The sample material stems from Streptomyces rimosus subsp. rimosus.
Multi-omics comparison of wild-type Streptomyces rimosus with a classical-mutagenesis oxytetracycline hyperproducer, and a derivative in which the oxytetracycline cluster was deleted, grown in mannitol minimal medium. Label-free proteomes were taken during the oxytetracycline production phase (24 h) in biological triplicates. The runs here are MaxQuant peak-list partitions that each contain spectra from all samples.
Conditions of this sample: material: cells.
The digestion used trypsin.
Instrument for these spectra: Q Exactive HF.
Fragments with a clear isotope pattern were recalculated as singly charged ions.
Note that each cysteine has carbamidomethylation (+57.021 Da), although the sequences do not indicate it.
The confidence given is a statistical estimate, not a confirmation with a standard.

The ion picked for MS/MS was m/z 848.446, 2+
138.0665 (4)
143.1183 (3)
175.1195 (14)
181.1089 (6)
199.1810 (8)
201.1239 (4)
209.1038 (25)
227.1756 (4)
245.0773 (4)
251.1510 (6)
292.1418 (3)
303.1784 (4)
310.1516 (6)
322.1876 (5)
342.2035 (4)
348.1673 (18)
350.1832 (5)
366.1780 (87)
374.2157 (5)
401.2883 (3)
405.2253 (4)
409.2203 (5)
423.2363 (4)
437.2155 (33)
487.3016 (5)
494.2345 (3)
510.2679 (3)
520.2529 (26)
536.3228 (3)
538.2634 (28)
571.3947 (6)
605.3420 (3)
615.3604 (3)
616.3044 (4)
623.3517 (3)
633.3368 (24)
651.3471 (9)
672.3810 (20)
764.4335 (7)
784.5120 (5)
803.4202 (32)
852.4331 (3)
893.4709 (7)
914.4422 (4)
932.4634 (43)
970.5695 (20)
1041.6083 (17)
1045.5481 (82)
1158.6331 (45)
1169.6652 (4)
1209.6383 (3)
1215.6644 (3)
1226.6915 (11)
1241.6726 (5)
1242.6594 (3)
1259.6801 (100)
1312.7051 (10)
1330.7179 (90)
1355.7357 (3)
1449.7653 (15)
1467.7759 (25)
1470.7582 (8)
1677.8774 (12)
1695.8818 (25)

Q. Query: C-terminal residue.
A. Arginine (R).

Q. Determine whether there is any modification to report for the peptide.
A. The answer is no.

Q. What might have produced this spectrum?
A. {"DLHATILEMGQLAQR": "confident, 99%"}

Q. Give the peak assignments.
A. y1 = 175.1195, y2 = 303.1784, y3 = 374.2157, y4 = 487.3016, y5 = 615.3604, y6 = 672.3810, y7 = 803.4202, y8 = 932.4634, y9 = 1045.5481, y10 = 1158.6331, y11 = 1259.6801, y12 = 1330.7179, y13 = 1467.7759, b3 = 366.1780, b4 = 437.2155, b5 = 538.2634, b6 = 651.3471, b7 = 764.4335, b8 = 893.4709, y11-18 = 1241.6726, y11-17 = 1242.6594, y12-18 = 1312.7051, y13-18 = 1449.7653, b3-18 = 348.1673, b5-18 = 520.2529, b6-18 = 633.3368, a2 = 201.1239, a4 = 409.2203, a5 = 510.2679, a6 = 623.3517, precursor = 1695.8818, int(HA-28) = 181.1089, int(IL-28) = 199.1810, int(HA) = 209.1038, int(IL) = 227.1756, int(LH) = 251.1510, int(HAT-18) = 292.1418, int(HAT) = 310.1516, int(LHA) = 322.1876, int(LHAT) = 423.2363

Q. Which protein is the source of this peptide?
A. Phosphate-specific transport system accessory protein PhoU (SRIMR7_16395, A0ABY3Z0C0), residues 116 to 130.

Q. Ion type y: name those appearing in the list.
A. y1, y2, y3, y4, y5, y6, y7, y8, y9, y10, y11, y12 and y13.